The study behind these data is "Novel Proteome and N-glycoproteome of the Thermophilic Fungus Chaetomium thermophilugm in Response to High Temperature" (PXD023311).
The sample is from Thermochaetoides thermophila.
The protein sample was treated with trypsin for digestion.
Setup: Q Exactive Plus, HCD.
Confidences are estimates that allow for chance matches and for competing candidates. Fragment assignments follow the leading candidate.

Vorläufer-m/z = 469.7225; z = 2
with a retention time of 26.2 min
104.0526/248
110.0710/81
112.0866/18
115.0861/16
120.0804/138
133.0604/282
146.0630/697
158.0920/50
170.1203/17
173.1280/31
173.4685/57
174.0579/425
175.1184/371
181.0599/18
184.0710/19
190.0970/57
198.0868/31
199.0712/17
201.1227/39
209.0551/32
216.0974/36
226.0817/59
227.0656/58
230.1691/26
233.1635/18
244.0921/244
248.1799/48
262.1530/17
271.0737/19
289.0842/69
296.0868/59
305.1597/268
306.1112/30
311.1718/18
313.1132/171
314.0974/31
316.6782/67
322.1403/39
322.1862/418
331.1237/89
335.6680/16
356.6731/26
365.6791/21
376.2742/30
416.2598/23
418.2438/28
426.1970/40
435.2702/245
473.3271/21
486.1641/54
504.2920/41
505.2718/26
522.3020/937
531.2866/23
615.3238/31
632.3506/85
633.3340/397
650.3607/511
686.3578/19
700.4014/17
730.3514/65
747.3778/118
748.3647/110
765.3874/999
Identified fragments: 104.0526 (Imm-M); 112.0866 (Imm-R-NH3); 120.0804 (Imm-F); 146.0630 (a1); 158.0920 (y1-NH3); 173.1280 (internal SI-CO); 174.0579 (b1); 175.1184 (y1); 198.0868 (internal QS-H2O); 201.1227 (internal SI); 216.0974 (internal QS); 244.0921 (internal DQ); 271.0737 (b2-H2O); 289.0842 (b2); 305.1597 (y2-NH3); 313.1132 (internal DQS-H2O); 316.6782 (y5-H2O^2); 322.1862 (y2); 331.1237 (internal DQS); 418.2438 (y3-NH3); 435.2702 (y3); 486.1641 (b4-H2O); 504.2920 (y4-H2O); 505.2718 (y4-NH3); 522.3020 (y4); 632.3506 (y5-H2O); 633.3340 (y5-NH3); 650.3607 (y5); 747.3778 (y6-H2O); 748.3647 (y6-NH3); 765.3874 (y6)
Best match: [Acetyl]-MDQSIFR
Reliability: 0.99
Modified residues: acetylation on the N-terminus; Chemical formula: C40H63N11O13S; Precursor error: -2.5 ppm; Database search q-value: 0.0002; Protein match: Small conjugating protein ligase-like protein (CTHT_0009500, G0S0C2); Protein positions: 1-7